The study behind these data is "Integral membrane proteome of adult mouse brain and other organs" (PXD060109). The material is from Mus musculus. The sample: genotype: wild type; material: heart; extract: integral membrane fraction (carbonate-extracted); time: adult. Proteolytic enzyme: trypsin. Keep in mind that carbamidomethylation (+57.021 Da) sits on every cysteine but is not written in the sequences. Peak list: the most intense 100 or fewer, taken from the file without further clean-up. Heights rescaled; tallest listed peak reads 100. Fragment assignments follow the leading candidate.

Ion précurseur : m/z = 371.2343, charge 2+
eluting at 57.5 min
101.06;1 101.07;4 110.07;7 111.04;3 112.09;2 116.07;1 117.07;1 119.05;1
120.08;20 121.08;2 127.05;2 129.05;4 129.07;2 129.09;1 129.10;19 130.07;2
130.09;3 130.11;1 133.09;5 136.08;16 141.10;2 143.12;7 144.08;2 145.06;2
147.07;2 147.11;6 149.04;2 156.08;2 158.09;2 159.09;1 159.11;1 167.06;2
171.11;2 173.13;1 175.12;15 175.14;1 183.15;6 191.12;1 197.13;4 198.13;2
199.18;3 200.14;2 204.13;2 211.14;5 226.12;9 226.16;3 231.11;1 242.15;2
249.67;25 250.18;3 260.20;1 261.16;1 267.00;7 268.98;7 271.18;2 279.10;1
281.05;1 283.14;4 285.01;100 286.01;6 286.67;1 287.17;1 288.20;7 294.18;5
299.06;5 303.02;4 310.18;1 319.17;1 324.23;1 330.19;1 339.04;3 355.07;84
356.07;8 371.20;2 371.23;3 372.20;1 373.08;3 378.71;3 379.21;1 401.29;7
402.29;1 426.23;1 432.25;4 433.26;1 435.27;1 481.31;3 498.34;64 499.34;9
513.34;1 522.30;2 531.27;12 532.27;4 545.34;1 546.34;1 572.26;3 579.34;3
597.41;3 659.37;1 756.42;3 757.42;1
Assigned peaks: y1 175.12; y2 288.20; y3 401.29; y4 498.34; y4++ 249.67; y5 597.41; b2 145.06; y1-NH3 158.09; y2-NH3 271.18; y4-NH3 481.31; b2-H2O 127.05; b3-H2O 226.12; a2 117.07; precursor++ 371.23; internal PIL 324.23; Imm-R-NH3 112.09; y4++ iso1 250.18; y3 iso1 402.29; y4 iso1 499.34
Best candidate: GSVPILR
Est. probability: 98%
Other candidates: none close
Modifications: none; Elemental formula: C33H60N10O9; Calculated monoisotopic mass: 740.4545 Da; Share of listed intensity explained: 27%; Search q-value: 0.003; From protein: Protein 4.2 (Epb42, P49222); Organism: Mus musculus; Stretches of unproven order: G1-S2